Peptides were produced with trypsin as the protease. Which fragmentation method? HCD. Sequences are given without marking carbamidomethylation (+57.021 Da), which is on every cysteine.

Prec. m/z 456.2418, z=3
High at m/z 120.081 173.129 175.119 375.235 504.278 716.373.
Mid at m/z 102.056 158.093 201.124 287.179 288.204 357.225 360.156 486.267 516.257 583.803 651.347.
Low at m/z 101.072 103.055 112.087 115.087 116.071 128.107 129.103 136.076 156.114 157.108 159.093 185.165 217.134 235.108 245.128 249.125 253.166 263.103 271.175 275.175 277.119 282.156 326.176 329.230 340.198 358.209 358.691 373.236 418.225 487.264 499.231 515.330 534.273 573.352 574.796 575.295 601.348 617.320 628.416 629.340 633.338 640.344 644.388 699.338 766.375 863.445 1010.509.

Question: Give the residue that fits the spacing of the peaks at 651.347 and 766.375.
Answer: The gap equals 115.028 and corresponds to aspartate (D), which has a residue mass of 115.027.

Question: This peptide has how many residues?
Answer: It has 11 residues.

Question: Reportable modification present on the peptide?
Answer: None.

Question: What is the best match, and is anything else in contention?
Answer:
1) SLRPFDFESIR, confident, 99%

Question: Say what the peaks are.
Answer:
102.056 → Imm-E
112.087 → Imm-R-NH3
120.081 → Imm-F
157.108 → y1-H2O
158.093 → y1-NH3
173.129 → a2
175.119 → y1
201.124 → b2
217.134 → internal PF-CO
235.108 → internal FD-CO
245.128 → internal PF
249.125 → internal FE-CO
263.103 → internal FD
271.175 → y2-NH3
277.119 → internal FE
288.204 → y2
326.176 → y5++
329.230 → a3
340.198 → b3-NH3
357.225 → b3
358.209 → y3-NH3
358.691 → b6++
360.156 → internal PFD
375.235 → y3
486.267 → y4-H2O
504.278 → y4
516.257 → internal RPFD
573.352 → a5
574.796 → y9-H2O++
575.295 → y9-NH3++
583.803 → y9++
601.348 → b5
633.338 → y5-H2O
640.344 → y10++
651.347 → y5
716.373 → b6
766.375 → y6
863.445 → b7

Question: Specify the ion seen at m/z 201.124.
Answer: m/z 201.124 is assigned as b2, that is, the first 2 residues (SL), charge 1+.